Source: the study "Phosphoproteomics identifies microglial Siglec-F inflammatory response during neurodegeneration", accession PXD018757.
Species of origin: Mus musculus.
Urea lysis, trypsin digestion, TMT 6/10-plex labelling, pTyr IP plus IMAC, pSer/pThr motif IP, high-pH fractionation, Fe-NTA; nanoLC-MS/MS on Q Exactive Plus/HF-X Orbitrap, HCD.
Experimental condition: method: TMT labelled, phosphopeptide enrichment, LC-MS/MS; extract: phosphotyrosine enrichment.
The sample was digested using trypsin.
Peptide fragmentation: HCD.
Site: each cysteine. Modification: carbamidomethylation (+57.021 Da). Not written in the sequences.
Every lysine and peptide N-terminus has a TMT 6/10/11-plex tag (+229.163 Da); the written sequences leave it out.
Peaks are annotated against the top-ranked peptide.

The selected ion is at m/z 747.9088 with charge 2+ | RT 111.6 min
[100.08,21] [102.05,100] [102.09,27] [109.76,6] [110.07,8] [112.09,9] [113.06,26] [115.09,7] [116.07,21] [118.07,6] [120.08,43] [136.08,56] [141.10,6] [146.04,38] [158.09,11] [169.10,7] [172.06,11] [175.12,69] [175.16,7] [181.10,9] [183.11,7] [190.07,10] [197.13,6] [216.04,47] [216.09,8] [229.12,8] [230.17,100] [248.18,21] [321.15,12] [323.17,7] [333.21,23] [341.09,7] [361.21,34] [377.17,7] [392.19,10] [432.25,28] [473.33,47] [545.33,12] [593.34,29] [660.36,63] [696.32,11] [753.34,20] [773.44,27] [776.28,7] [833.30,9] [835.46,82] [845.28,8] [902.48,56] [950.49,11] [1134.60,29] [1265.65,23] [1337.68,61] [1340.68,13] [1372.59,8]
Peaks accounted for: 175.12 y1 | 593.34 y5 | 835.46 y7 | 950.49 y8 | 1134.60 y10 | 361.21 b1 | 432.25 b2 | 545.33 b3 | 660.36 b4 | 773.44 b5 | 902.48 b6 | 158.09 y1-NH3 | 321.15 y2-NH3 | 392.19 y3-NH3 | 333.21 a1 | 229.12 int. LD | 102.05 imm. E | 112.09 imm. R-NH3 | 136.08 imm. Y | 230.17 whole tag
First choice: MALDIEIAAYR [0.99]
PTMs: only the fixed ones
Elemental formula: C64[13C]4H112N15[15N]O19S
Precursor mass error: -5.6 ppm
Matched intensity: 58%
Cleavages seen: 7 of 10
Neutral mass: 1493.803 Da